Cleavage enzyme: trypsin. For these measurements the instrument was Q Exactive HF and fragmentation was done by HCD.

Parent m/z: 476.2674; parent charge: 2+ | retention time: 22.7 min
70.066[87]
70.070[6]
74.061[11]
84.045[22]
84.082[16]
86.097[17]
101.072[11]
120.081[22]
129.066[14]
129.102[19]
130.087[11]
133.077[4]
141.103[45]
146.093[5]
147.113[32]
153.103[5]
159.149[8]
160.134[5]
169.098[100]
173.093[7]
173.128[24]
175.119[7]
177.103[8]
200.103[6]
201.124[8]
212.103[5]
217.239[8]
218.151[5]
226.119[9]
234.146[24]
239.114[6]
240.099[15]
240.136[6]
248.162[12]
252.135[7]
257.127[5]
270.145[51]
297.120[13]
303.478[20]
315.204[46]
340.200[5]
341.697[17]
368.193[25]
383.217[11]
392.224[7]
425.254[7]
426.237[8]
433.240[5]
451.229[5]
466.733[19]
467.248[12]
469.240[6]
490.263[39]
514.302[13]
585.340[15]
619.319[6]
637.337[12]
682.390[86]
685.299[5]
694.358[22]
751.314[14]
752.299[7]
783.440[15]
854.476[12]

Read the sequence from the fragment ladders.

At charge 2+, a precursor m/z of 476.2674 gives a neutral mass of 950.520 Da.

y series, reading in from the C-terminus, initial value water plus a proton (19.018):
y1 147.113: +128.095 = K
y2 218.151: +71.038 = A
y3 315.204: +97.053 = P
y5 514.302: +199.098 = a gap (could be A + Q, in either order)
y6 585.340: +71.038 = A
y7 682.390: +97.050 = P
y8 783.440: +101.050 = T
y9 854.476: +71.036 = A
Interval from the last y ion to the full peptide (MH+): 97.05 = P

b ions: N-terminus first, starting mass one proton (1.007):
b2 169.098: +168.091 = a gap (could be A + P, in either order)
b3 270.145: +101.047 = T
b(n) 637.337: +367.192 = an open gap
Remainder from the last b ion to MH+ minus water: 296.18 = an open gap

Combined: PATPA<gap 199.098>PAK. These steps give only the mass of each gap.

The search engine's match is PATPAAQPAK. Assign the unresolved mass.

AQ weighs 199.096, for the gap of 199.098.
Its calculated mass is 950.519 Da, and the precursor gives 950.520.

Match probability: 99%
Ion assignments:
70.066,Imm-P
74.061,Imm-T
84.045,Imm-Q-NH3
84.082,Imm-K-NH3
101.072,Imm-Q
129.102,y1-H2O
130.087,y1-NH3
141.103,a2
147.113,y1
169.098,b2
173.093,int(AT)
200.103,int(AQ)
201.124,y2-NH3
218.151,y2
226.119,int(QP)
240.136,int(PAA)
252.135,b3-H2O
270.145,b3
315.204,y3
341.697,y7^2+
368.193,int(PAAQ)
383.217,y8-H2O^2+
392.224,y8^2+
425.254,y4-H2O
426.237,y4-NH3
514.302,y5
585.340,y6
619.319,b7-H2O
637.337,b7
682.390,y7
783.440,y8
854.476,y9